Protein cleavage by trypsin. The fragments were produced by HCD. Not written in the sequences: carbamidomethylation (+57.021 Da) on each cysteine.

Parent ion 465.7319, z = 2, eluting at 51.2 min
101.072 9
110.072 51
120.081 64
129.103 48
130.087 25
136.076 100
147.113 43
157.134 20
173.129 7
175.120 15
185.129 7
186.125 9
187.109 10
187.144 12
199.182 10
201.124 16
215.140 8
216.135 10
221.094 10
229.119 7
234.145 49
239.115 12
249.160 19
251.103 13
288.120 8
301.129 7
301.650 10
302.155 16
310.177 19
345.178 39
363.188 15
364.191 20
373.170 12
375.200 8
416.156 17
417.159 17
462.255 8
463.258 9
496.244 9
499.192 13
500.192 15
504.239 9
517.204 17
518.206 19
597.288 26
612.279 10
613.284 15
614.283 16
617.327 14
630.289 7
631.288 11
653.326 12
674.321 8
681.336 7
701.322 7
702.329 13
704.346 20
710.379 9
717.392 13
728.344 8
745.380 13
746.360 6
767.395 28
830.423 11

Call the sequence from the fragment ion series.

The neutral mass is 929.449 Da for the 2+ precursor at m/z 465.7319.

y ladder, starting at 19.018 for water plus a proton, read from the C-terminus:
y1 147.113: +128.095 = K
y2 310.177: +163.064 = Y
y? 496.244: +186.067 = tentatively W, or A + D, or E + G, order unknown
y? 597.288: +101.044 = T
y? 710.379: +113.091 = L/I
y? 767.395: +57.016 = G
Gap between the last y ion and the whole peptide (MH+): 163.06 = Y

What the steps support is YGLT[186.067 Da]YK; they leave the rest open. L = Leu or Ile.

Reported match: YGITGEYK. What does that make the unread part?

186.067: GE, 186.064 by calculation
The peptide's calculated mass is 929.449 Da.

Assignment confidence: 99%
Ions assigned:
- 147.113: y1
- 310.177: y2
- 496.244: y4
- 597.288: y5
- 710.379: y6
- 767.395: y7
- 221.094: b2
- 129.103: y1-H2O
- 130.087: y1-NH3
- 375.200: y7-H2O^2
- 288.120: internal TGE
- 136.076: immonium Y